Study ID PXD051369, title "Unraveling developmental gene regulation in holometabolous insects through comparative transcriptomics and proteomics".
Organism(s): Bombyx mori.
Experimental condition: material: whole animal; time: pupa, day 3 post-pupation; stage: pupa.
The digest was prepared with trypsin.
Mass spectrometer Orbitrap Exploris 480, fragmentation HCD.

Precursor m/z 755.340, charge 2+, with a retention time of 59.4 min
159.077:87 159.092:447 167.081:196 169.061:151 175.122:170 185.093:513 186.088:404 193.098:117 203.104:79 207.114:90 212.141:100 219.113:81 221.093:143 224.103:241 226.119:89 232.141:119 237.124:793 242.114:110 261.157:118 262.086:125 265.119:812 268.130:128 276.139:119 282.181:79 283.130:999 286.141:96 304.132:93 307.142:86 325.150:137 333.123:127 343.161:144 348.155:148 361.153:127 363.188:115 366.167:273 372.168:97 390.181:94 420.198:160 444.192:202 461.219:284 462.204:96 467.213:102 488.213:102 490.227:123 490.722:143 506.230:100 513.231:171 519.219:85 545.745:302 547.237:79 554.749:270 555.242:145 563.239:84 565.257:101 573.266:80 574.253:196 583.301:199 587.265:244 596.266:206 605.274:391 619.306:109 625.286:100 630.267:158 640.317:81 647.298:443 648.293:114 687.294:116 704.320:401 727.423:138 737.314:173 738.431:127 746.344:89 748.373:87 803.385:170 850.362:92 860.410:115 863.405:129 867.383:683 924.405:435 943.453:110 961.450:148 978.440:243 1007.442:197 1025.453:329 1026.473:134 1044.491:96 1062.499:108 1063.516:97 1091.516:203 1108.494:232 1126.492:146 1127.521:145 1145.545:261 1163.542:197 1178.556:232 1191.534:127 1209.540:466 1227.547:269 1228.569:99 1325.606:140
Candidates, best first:
#1 KM[+15.9949]NAWGYGTTTYT 99%
Modified residues: oxidation on M2
Elemental formula: C67H96N16O22S
Explained intensity: 58%
Cleavages seen: 10 of 12
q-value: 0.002
Cleavage: one end was not made by the enzyme
Annotated peaks: 159.08 [int GT] | 159.09 [Imm-W] | 185.09 [int TT-H2O] | 186.09 [int NA] | 193.10 [int GY-CO] | 203.10 [int TT] | 212.14 [b2-CH4SO] | 221.09 [int GY] | 262.09 [int M[+15.9949]N] | 265.12 [y2-H2O] | 276.14 [b2] | 283.13 [y2] | 333.12 [int M[+15.9949]NA] | 366.17 [y3-H2O] | 372.17 [b3-H2O] | 390.18 [b3] | 444.19 [b4-NH3] | 461.22 [b4] | 467.21 [y4-H2O] | 513.23 [b9++] | 554.75 [b10-H2O++] | 555.24 [b10-NH3++] | 583.30 [b5-CH4SO] | 605.27 [b11-H2O++] | 619.31 [a5] | 625.29 [y6-H2O] | 630.27 [b5-NH3] | 640.32 [b6-CH4SO] | 647.30 [b5] | 687.29 [b6-NH3] | 704.32 [b6] | 803.39 [b7-CH4SO] | 850.36 [b7-NH3] | 860.41 [b8-CH4SO] | 867.38 [b7] | 924.41 [b8] | 961.45 [b9-CH4SO] | 1007.44 [b9-H2O] | 1025.45 [b9] | 1062.50 [b10-CH4SO] | 1108.49 [b10-H2O] | 1126.49 [b10] | 1163.54 [b11-CH4SO] | 1209.54 [b11-H2O] | 1227.55 [b11]